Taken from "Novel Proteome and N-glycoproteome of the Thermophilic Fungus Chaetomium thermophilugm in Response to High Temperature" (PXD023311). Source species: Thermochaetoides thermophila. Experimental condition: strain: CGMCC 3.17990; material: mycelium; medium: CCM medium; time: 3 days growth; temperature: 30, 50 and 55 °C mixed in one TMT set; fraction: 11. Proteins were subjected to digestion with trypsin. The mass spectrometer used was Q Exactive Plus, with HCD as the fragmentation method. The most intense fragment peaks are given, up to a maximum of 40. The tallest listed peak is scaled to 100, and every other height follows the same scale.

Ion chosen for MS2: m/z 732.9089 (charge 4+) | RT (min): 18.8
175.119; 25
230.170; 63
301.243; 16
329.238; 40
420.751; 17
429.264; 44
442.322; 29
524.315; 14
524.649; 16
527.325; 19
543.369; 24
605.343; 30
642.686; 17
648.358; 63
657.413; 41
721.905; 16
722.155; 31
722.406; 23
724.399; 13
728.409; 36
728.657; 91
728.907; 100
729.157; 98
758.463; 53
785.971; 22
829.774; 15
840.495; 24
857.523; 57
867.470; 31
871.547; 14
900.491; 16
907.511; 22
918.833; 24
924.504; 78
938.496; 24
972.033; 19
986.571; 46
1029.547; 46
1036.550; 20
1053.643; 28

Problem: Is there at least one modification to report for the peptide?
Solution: Yes, a TMT 6/10/11-plex tag on the N-terminus, carbamidomethylation on C11, a TMT 6/10/11-plex tag on K12 and a TMT 6/10/11-plex tag on K18.

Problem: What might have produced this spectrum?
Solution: (+229.16)-VITNTLDENEC(+57.02)K(+229.16)PVPPMK(+229.16)R [almost certain]

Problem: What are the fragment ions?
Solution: {"175.12": "y1", "230.17": "intact tag", "301.24": "a1", "329.24": "b1", "420.75": "y5-NH3^2", "429.26": "y5^2", "442.32": "b2", "524.32": "y9^3", "524.65": "y9^3 iso1", "527.33": "y7^2", "543.37": "b3", "605.34": "y11^3", "648.36": "y12^3", "657.41": "b4", "724.40": "y14^3", "728.41": "precursor-H2O^4", "728.66": "precursor-NH3^4", "728.91": "precursor-NH3^4 iso1", "729.16": "precursor-NH3^4 iso2", "758.46": "b5", "785.97": "y9^2", "829.77": "y17^3", "840.50": "y5-NH3", "857.52": "y5", "867.47": "y18^3", "871.55": "b6", "907.51": "y11^2", "918.83": "b18^3", "938.50": "b12^2", "972.03": "y12^2", "986.57": "b7", "1029.55": "y13^2", "1036.55": "b14^2", "1053.64": "y7"}

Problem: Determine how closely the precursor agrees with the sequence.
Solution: Against the calculated m/z of 732.9118, the error is -4.0 ppm.